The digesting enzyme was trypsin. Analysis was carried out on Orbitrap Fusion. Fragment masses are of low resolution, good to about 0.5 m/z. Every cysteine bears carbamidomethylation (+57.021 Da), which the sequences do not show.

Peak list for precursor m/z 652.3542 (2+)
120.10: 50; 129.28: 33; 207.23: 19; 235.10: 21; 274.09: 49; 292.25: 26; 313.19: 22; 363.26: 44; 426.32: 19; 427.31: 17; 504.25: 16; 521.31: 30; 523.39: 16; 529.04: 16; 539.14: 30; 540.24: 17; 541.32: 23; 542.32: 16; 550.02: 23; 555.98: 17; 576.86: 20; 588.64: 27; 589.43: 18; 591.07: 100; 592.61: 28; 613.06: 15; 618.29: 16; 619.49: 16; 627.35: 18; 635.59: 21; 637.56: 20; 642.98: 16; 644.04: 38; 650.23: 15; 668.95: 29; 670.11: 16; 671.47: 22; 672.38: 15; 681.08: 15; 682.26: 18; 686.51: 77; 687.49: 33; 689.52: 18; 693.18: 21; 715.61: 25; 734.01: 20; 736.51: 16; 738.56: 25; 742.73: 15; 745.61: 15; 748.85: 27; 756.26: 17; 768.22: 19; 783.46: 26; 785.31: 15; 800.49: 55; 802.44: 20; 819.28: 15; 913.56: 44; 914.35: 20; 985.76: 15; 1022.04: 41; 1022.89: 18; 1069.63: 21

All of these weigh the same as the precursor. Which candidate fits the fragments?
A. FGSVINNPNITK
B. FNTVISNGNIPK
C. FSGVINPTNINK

C. Matched fragment ions of the b and y series: 7 for A, 2 for B and 10 for C.

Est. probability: 0.99
Assigned peaks:
589.43: y5
686.51: y6
800.49: y7
913.56: y8
1069.63: y10
235.10: b2
292.25: b3
504.25: b5
618.29: b6
715.61: b7
129.28: y1-H2O
783.46: y7-NH3
207.23: a2
363.26: a4
687.49: y6 iso1